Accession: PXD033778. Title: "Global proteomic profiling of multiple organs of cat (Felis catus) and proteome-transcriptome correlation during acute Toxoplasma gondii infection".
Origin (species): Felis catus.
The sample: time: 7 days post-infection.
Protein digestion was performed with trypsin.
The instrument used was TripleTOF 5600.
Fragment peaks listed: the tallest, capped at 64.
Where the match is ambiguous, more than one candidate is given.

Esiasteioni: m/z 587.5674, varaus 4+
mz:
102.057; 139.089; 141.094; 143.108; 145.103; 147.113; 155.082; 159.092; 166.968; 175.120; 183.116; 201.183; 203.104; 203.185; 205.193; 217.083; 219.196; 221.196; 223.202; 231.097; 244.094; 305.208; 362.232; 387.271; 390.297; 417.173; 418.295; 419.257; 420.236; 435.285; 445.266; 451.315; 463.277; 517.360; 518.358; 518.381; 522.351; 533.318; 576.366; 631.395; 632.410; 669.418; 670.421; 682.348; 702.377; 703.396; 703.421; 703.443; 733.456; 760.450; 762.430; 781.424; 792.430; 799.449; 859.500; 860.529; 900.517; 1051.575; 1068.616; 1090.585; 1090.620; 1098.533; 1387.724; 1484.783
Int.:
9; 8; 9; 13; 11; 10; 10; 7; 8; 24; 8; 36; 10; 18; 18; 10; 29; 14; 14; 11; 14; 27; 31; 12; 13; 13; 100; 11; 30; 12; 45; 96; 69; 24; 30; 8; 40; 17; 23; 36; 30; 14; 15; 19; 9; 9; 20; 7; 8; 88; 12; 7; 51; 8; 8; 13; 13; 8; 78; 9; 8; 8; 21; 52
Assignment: (itraq8)-GTITDAPGFDPLRDAEVLR
Confidence: almost certain
Mods: an iTRAQ 8-plex tag on the N-terminus | Molecular formula: C96[13C]7H167N28[15N]O33 | Calculated mass: 2346.2486 Da | Precursor error: -3.5 ppm | Share of listed intensity explained: 32% | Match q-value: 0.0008 | Protein: Annexin (ANXA11, A0ABI7Z3U0) | Location: 216-234 | Protein's organism: Felis catus | Observed mass: 2346.240 Da | Order taken from the database: T4-D5, G8-D10, P11-R13, D14-E16, V17-L18
Marked peaks:
y1	175.120
b1	362.232
y3	387.271
PGFD internal	417.173
a2	435.285
b2-H2O	445.266
b2	463.277
b3	576.366
PLRDAE internal	682.348
y6	702.377
b5	792.430
y9-NH3	1051.575
y9	1068.616
y12	1387.724
y13	1484.783